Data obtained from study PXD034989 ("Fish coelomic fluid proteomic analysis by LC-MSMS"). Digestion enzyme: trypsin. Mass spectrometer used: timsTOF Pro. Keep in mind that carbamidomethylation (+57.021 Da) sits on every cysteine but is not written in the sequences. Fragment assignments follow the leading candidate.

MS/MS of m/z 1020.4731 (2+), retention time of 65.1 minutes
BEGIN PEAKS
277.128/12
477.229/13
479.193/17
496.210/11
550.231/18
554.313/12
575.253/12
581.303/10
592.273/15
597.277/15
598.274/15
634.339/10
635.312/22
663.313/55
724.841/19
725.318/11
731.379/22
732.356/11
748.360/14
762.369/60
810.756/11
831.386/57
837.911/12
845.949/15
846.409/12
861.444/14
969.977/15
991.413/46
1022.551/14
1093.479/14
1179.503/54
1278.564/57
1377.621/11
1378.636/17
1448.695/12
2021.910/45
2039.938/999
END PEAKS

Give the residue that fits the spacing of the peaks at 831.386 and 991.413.
The separation is 160.027, consistent with cysteine (C) with carbamidomethylation at residue mass 160.031.

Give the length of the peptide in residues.
16 amino acid residues.

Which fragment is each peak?
597.28 (y4), 831.39 (y6 +PH), 991.41 (y7 +C), 1179.50 (y9 +ST), 1278.56 (y10 +V), 1377.62 (y11 +V), 1448.70 (y12 +A), 724.84 (y12++), 479.19 (b3 +WYE), 592.27 (b4 +L), 663.31 (b5 +A), 762.37 (b6 +V), 861.44 (b7 +V), 635.31 (a5), 2039.94 (p), 477.23 (internal YELA), 1378.64 (y11 isotope)

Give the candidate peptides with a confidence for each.
WYELAVVSTCPHYMQR
ID confidence: 99%

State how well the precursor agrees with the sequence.
Theory gives m/z 1020.4769; the error is then -3.8 ppm.

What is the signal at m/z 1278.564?
The peak at m/z 1278.564 comes from y10, that is, the last 10 residues (VSTCPHYMQR), charge 1+.